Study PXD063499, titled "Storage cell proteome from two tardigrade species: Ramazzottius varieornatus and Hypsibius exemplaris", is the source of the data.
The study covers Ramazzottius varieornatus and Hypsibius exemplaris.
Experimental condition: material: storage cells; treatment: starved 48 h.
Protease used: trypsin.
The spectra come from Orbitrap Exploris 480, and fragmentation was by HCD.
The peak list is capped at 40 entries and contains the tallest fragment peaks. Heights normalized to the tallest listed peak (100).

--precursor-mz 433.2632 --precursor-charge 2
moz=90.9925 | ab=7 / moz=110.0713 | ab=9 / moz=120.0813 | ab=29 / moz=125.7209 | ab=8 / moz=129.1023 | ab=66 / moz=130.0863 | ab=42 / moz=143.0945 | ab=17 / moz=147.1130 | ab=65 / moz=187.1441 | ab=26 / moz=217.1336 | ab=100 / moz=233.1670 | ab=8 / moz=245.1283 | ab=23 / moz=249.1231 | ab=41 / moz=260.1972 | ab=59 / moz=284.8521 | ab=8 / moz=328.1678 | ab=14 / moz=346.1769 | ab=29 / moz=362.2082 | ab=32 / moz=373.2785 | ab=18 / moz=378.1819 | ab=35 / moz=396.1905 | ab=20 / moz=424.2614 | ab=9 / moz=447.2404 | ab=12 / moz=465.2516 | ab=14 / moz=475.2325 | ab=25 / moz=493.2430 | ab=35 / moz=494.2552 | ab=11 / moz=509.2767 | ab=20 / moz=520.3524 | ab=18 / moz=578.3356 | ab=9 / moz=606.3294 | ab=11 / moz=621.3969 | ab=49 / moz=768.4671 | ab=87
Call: PFTFILK - 99%
Modifications: none | Formula: C45H68N8O9 | Explained intensity: 89% | Species: Ramazzottius varieornatus | Peptide ends: one end was not made by the enzyme | Order not shown by the fragments: none
Assigned peaks: {"217.1336": "a2", "768.4671": "y6", "129.1023": "y1-H2O", "147.1130": "y1", "260.1972": "y2", "621.3969": "y5", "130.0863": "y1-NH3", "249.1231": "int FT", "378.1819": "int FTF-H2O", "493.2430": "b4", "362.2082": "int TFI", "346.1769": "b3", "120.0813": "imm F", "475.2325": "b4-H2O", "245.1283": "b2", "509.2767": "int FTFI", "396.1905": "int FTF", "373.2785": "y3", "520.3524": "y4", "465.2516": "a4", "328.1678": "b3-H2O", "606.3294": "b5", "424.2614": "p-H2O 2+", "578.3356": "a5"}